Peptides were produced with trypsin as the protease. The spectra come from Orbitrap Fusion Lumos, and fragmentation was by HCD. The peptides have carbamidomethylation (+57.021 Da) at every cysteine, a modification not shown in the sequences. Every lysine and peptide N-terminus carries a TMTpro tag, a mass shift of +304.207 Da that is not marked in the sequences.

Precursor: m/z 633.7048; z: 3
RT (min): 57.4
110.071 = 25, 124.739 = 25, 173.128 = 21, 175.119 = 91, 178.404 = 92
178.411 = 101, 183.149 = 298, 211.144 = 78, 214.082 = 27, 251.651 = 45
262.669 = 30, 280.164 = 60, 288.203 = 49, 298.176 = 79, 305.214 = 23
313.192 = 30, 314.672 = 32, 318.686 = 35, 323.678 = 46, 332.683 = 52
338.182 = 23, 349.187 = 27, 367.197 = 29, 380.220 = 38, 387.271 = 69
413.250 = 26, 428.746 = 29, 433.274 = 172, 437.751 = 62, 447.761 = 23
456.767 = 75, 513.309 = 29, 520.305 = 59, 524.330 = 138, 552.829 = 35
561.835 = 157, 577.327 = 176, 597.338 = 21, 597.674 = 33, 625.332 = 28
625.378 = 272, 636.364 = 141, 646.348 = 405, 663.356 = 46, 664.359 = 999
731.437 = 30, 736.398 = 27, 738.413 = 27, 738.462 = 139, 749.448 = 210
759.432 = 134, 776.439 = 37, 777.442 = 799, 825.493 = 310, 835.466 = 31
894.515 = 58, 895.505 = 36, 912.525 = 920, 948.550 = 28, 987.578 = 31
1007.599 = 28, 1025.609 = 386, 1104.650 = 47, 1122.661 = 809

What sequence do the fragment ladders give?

The precursor at m/z 633.7048, charge 3+, has a neutral mass of 1898.093 Da.

y ladder, read from the C-terminal end, beginning with water plus a proton (19.018):
y1 175.119: +156.101 = R
y2 288.203: +113.084 = L/I
y3 387.271: +99.068 = V
y4 524.330: +137.059 = H
y5 625.378: +101.048 = T
y6 738.462: +113.084 = L/I
y7 825.493: +87.031 = S
y8 912.525: +87.032 = S
y9 1025.609: +113.084 = L/I
y10 1122.661: +97.052 = P
Delta mass, final y ion to intact peptide (MH+): 776.44 = unidentified residues

Reading from the N-terminal end, the b series starts at a proton (1.007):
b1 433.274: +432.267 = Q with the terminal +304.21
b2 520.305: +87.031 = S
b3 577.327: +57.022 = G
b4 664.359: +87.032 = S
b5 777.442: +113.083 = L/I
b7 987.578: +210.136 = possibly L/I + P

The matched peptide reads QSGSLPLSSLTHVLR and has a calculated mass of 1898.091 Da. The masses do not tell L from I, so that choice is not read from the ladders.

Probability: 0.99
Peaks accounted for:
* 175.119 = y1
* 288.203 = y2
* 387.271 = y3
* 524.330 = y4
* 262.669 = y4++
* 625.378 = y5
* 313.192 = y5++
* 738.462 = y6
* 825.493 = y7
* 413.250 = y7++
* 912.525 = y8
* 456.767 = y8++
* 1025.609 = y9
* 513.309 = y9++
* 1122.661 = y10
* 561.835 = y10++
* 433.274 = b1
* 520.305 = b2
* 577.327 = b3
* 664.359 = b4
* 777.442 = b5
* 987.578 = b7
* 894.515 = y8-H2O
* 895.505 = y8-NH3
* 447.761 = y8-H2O++
* 1007.599 = y9-H2O
* 1104.650 = y10-H2O
* 552.829 = y10-H2O++
* 646.348 = b4-H2O
* 759.432 = b5-H2O
* 636.364 = a4
* 749.448 = a5
* 183.149 = internal LP-CO
* 211.144 = internal LP
* 280.164 = internal SLP-H2O
* 298.176 = internal SLP
* 338.182 = internal THV
* 110.071 = imm(H)
* 305.214 = whole tag